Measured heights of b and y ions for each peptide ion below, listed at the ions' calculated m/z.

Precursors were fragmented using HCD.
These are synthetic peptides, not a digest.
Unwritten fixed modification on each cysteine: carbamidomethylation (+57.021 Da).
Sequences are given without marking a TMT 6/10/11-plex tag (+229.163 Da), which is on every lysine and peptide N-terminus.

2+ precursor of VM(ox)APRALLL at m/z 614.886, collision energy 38
peak 132.102 I=120 = y1
peak 245.186 I=500 = y2
peak 329.239 I=999 = b1
peak 341.734 I=30 = y6²⁺
peak 358.270 I=20 = y3
peak 400.736 I=260 = b5²⁺
peak 429.307 I=40 = y4
peak 436.255 I=90 = b6²⁺
peak 476.274 I=150 = b2
peak 492.797 I=190 = b7²⁺
peak 547.311 I=270 = b3
peak 549.339 I=240 = b8²⁺
peak 682.461 I=220 = y6
peak 753.498 I=210 = y7
peak 900.534 I=100 = y8
peak 984.586 I=10 = b7

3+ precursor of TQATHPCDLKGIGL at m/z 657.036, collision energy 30
peak 132.102 I=10 = y1
peak 189.123 I=40 = y2
peak 331.218 I=20 = b1
peak 359.229 I=10 = y4
peak 384.714 I=220 = b5²⁺
peak 459.276 I=30 = b2
peak 513.255 I=60 = b7²⁺
peak 530.314 I=80 = b3
peak 552.818 I=20 = y8²⁺
peak 570.769 I=180 = b8²⁺
peak 601.344 I=999 = y9²⁺
peak 627.311 I=40 = b9²⁺
peak 631.361 I=430 = b4
peak 669.874 I=40 = y10²⁺
peak 716.487 I=90 = y5
peak 768.420 I=819 = b5
peak 829.571 I=110 = y6
peak 944.598 I=120 = y7
peak 1104.628 I=90 = y8
peak 1201.681 I=330 = y9

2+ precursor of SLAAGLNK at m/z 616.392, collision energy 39
peak 317.202 I=899 = b1
peak 376.276 I=669 = y1
peak 430.286 I=769 = b2
peak 490.319 I=539 = y2
peak 501.323 I=999 = b3
peak 572.361 I=539 = b4
peak 603.403 I=210 = y3
peak 629.382 I=559 = b5
peak 660.424 I=699 = y4
peak 731.461 I=569 = y5
peak 742.466 I=320 = b6
peak 802.498 I=529 = y6
peak 856.509 I=190 = b7
peak 915.582 I=210 = y7

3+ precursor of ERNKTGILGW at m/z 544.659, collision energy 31
peak 205.097 I=120 = y1
peak 262.119 I=130 = y2
peak 375.203 I=20 = y3
peak 544.335 I=999 = b5²⁺
peak 572.846 I=50 = b6²⁺
peak 629.388 I=180 = b7²⁺
peak 637.383 I=40 = y9²⁺
peak 685.930 I=140 = b8²⁺
peak 714.440 I=190 = b9²⁺